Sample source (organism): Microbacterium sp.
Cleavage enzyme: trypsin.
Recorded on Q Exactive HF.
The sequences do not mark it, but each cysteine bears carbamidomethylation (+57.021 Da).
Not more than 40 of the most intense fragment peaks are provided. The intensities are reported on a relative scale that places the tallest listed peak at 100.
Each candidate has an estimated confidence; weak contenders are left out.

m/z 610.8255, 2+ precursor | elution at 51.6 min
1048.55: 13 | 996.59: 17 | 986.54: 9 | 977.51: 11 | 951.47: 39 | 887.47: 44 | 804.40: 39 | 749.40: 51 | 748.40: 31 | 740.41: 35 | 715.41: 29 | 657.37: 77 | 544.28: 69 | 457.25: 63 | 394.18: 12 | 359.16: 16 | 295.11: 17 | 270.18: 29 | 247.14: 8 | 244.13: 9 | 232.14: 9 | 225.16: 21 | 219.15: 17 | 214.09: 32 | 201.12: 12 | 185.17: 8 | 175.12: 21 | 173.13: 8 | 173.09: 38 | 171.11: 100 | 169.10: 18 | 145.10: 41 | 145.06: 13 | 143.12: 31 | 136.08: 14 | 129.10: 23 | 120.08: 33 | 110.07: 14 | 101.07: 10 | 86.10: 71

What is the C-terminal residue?
R (arginine).

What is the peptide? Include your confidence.
VAVFM[Oxidation]LSPQGR (confident)

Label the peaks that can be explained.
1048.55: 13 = ? | 996.59: 17 = ? | 986.54: 9 = y9-CH4SO | 977.51: 11 = ? | 951.47: 39 = y8 | 887.47: 44 = y8-CH4SO | 804.40: 39 = y7 | 749.40: 51 = ? | 748.40: 31 = ? | 740.41: 35 = y7-CH4SO | 715.41: 29 = ? | 657.37: 77 = y6 | 544.28: 69 = y5 | 457.25: 63 = y4 | 394.18: 12 = internal VFM[Oxidation] | 359.16: 16 = ? | 295.11: 17 = internal FM[Oxidation] | 270.18: 29 = b3 | 247.14: 8 = internal VF | 244.13: 9 = ? | 232.14: 9 = y2 | 225.16: 21 = ? | 219.15: 17 = internal VF-CO | 214.09: 32 = ? | 201.12: 12 = internal LS | 185.17: 8 = ? | 175.12: 21 = y1 | 173.13: 8 = internal LS-CO | 173.09: 38 = ? | 171.11: 100 = b2 | 169.10: 18 = ? | 145.10: 41 = ? | 145.06: 13 = ? | 143.12: 31 = a2 | 136.08: 14 = ? | 129.10: 23 = ? | 120.08: 33 = immonium F | 110.07: 14 = ? | 101.07: 10 = immonium Q | 86.10: 71 = immonium L/I

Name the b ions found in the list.
b2 and b3.